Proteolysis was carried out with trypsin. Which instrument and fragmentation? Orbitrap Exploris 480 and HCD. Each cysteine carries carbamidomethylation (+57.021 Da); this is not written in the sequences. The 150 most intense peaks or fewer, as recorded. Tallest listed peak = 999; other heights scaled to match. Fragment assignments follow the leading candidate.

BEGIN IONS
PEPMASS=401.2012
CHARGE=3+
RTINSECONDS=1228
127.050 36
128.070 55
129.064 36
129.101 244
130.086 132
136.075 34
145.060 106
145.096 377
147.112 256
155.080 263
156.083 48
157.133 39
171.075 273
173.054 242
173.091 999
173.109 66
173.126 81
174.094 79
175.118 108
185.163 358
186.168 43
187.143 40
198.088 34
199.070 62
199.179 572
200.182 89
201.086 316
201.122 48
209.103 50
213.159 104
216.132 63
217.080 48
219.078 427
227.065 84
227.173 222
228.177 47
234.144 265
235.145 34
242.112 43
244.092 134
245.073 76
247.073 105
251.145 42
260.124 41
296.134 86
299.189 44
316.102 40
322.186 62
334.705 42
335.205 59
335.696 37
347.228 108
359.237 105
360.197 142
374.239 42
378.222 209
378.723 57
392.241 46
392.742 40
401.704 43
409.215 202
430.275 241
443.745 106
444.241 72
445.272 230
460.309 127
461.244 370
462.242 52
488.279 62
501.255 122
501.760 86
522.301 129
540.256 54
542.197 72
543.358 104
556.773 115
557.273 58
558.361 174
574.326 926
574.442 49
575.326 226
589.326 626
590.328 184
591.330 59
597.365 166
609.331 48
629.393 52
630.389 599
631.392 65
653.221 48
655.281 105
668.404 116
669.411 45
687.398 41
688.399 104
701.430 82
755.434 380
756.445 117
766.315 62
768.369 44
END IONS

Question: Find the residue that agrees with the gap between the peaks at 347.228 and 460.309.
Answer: The peaks are 113.081 apart, matching leucine or isoleucine (L/I) with residue mass 113.084.

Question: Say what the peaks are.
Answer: 147.112 is y1+, 234.144 is y2+, 347.228 is y3+, 460.309 is y4+, 597.365 is y5+, 299.189 is y5++, 668.404 is y6+, 334.705 is y6++, 755.434 is y7+, 378.222 is y7++, 443.745 is y8++, 501.255 is y9++, 201.086 is b2+, 129.101 is y1-H2O+, 130.086 is y1-NH3+, 216.132 is y2-H2O+, 556.773 is y10-H2O++, 173.091 is a2+, 296.134 is int. SAH, 322.186 is int. AHL, 409.215 is int. SAHL, 174.094 is a2+ isotope, 235.145 is y2+ isotope, 378.723 is y7++ isotope, 501.760 is y9++ isotope, 557.273 is y10-H2O++ isotope, 669.411 is y6+ isotope

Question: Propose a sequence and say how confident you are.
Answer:
  AEDMSAHLISK (99%)

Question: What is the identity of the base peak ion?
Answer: m/z 173.091 = a2+; the first 2 residues (AE), charge 1+, minus CO.